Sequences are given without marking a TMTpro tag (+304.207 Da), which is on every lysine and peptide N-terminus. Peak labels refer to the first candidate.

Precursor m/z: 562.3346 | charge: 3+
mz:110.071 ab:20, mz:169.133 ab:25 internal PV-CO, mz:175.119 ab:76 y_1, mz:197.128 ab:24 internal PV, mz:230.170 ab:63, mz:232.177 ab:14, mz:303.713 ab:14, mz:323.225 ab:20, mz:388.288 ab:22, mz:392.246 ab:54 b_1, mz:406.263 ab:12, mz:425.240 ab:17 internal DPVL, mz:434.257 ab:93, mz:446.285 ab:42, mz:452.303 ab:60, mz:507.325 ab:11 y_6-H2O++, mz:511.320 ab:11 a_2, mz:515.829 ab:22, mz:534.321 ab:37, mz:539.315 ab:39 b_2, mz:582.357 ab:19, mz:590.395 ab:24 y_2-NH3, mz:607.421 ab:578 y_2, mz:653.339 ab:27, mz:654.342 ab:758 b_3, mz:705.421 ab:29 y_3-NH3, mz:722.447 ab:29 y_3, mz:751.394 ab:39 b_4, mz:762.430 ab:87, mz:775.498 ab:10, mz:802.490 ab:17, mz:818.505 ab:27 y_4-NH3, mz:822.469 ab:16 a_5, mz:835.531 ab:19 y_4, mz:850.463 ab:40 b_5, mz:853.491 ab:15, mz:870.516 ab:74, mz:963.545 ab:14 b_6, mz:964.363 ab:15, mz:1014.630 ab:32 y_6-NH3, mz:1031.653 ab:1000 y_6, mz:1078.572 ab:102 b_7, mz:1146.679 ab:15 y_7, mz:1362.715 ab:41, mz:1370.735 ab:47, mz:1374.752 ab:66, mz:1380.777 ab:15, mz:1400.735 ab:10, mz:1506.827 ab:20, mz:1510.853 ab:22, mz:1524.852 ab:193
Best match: SFDPVLDKR
Est. probability: 99%
Runners-up: -
Precursor error: +0.9 ppm
Matched intensity: 73%
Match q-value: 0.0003
Protein: Ubiquinone biosynthesis O-methyltransferase, mitochondrial (Coq3, Q8BMS4)
Species: Mus musculus
Neutral mass: 1683.982 Da
Stretches of unproven order: none

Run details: Source species: Mus musculus. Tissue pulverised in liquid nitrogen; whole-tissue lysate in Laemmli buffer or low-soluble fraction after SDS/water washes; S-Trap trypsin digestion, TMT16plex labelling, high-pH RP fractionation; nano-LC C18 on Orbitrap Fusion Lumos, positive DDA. Sample details: strain: C57BL/6J; genotype: wild type; mixed in run: ages 6, 15, 24 and 30 months. The digest was prepared with trypsin. The mass spectrometer was Orbitrap Fusion Lumos.